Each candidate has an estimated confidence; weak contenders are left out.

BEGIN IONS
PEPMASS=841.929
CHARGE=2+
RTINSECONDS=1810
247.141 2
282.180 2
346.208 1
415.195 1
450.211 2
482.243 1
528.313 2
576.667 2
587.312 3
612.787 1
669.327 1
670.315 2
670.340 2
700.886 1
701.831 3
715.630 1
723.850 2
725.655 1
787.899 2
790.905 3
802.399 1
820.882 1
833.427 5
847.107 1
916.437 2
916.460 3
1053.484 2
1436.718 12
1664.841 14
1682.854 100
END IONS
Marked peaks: prec (1682.854), y14 (1436.718), prec-NH3²⁺ (833.427), y5 (587.312), y10 (1053.484), y9 (916.437), b2 (247.141), y9-NH3²⁺ (450.211), y6-H2O (670.340), y12²⁺ (612.787), b3 (346.208), y13²⁺ (669.327), y7 (802.399)
Match: FVVLNGHGGNTPSIDR [highly likely, 90%]
Mods: none | Chemical formula: C73H115N23O23 | Monoisotopic mass: 1681.8536 Da | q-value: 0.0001

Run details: Proteins were proteolysed with trypsin.